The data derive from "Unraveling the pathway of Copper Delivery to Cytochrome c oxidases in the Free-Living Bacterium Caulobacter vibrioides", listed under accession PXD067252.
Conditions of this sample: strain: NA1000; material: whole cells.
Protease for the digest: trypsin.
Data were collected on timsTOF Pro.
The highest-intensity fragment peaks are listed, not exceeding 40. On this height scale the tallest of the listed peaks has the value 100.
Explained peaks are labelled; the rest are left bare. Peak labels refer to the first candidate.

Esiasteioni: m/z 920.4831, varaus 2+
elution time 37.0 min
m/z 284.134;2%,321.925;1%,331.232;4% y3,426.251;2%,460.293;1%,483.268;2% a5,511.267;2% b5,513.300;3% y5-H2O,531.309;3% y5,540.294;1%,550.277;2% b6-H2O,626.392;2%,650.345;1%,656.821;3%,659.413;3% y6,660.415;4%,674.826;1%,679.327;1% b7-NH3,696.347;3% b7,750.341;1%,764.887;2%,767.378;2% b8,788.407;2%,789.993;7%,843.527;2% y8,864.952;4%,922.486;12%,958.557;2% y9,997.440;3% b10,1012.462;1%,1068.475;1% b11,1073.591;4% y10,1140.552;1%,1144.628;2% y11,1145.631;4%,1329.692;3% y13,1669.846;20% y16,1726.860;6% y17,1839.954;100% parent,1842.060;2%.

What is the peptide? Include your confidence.
  LGPWGGQADDALKAELAK: 99%

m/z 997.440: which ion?
The ion b10 accounts for m/z 997.440: the first 10 residues (LGPWGGQADD), charge 1+.

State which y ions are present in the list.
y3, y5, y6, y8, y9, y10, y11, y13, y16 and y17.